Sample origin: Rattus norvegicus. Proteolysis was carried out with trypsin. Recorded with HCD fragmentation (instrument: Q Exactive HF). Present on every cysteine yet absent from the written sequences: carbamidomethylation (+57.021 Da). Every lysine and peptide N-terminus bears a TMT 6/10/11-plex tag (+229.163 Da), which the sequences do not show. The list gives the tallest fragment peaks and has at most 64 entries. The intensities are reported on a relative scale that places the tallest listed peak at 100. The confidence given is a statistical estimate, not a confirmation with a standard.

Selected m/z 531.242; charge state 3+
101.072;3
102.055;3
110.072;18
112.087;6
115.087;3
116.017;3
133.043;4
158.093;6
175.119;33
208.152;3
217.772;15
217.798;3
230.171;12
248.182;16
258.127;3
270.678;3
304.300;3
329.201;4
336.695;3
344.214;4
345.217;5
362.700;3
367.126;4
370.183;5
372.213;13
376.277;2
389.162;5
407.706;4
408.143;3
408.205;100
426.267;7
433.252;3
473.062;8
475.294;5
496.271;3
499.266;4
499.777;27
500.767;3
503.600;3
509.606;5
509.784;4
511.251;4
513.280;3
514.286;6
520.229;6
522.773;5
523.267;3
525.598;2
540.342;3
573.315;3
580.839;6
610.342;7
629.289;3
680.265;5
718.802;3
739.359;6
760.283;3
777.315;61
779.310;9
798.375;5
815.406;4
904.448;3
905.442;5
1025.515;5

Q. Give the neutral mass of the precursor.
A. The neutral mass is 1590.704 Da, from (m/z − 1.00728) × 3.

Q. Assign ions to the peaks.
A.
| m/z | ion |
|---|---|
| 175.119 | y1 |
| 520.229 | y4 |
| 680.265 | y5 |
| 777.315 | y6 |
| 389.162 | y6 2+ |
| 540.342 | b3 |
| 270.678 | b3 2+ |
| 815.406 | b5 |
| 408.205 | b5 2+ |
| 629.289 | b9 2+ |
| 158.093 | y1-NH3 |
| 760.283 | y6-NH3 |
| 426.267 | b2-NH3 |
| 798.375 | b5-NH3 |
| 101.072 | imm Q |
| 112.087 | imm R-NH3 |
| 133.043 | imm C(cam) |
| 230.171 | tag ion |

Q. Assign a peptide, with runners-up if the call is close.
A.
1) RGPCDPCGQCR (prob. 0.99)

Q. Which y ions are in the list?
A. y1, y4, y5 and y6.

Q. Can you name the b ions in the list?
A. b3, b5 and b9.

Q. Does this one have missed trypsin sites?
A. 1, on the C-terminal side of R1.